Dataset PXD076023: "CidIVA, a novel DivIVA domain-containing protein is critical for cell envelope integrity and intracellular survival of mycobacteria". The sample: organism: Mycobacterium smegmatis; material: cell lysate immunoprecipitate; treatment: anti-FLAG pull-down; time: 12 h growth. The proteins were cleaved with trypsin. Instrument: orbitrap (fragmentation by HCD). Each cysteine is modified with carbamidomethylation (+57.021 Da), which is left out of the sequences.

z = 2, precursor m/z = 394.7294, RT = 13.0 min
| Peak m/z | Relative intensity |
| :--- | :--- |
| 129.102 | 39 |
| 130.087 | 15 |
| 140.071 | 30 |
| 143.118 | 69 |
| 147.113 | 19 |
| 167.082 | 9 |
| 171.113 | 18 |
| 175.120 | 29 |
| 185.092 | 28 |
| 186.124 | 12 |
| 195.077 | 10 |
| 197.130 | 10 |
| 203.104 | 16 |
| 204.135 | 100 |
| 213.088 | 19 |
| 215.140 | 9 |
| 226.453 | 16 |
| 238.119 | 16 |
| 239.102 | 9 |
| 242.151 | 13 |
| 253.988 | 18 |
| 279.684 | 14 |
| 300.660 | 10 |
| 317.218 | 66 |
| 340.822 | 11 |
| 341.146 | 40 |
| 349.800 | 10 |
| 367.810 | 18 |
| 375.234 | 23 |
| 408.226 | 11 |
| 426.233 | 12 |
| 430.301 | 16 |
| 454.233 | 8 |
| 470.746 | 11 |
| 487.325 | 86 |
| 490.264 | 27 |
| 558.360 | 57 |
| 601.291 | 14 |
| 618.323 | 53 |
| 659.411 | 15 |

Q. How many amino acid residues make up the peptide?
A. 8 residues in total.

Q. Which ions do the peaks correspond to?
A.
* 147.11 = y(1)+
* 204.14 = y(2)+
* 317.22 = y(3)+
* 430.30 = y(4)+
* 487.33 = y(5)+
* 558.36 = y(6)+
* 279.68 = y(6)++
* 659.41 = y(7)+
* 129.10 = y(1)-H2O+
* 130.09 = y(1)-NH3+
* 186.12 = y(2)-H2O+
* 213.09 = b(2)-H2O+
* 341.15 = b(4)-H2O+
* 454.23 = b(5)-H2O+
* 203.10 = a(2)+
* 143.12 = internal GL-CO
* 171.11 = internal GL
* 242.15 = internal AGL

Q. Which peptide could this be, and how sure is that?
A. ETAGLLGK - 0.99

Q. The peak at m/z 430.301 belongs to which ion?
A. m/z 430.301 is assigned as y(4)+, that is, the last 4 residues (LLGK), charge 1+.

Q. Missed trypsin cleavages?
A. None were missed.

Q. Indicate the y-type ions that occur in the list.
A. y1, y2, y3, y4, y5, y6 and y7.

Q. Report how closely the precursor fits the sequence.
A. Calculation gives m/z 394.7293, hence an error of +0.4 ppm.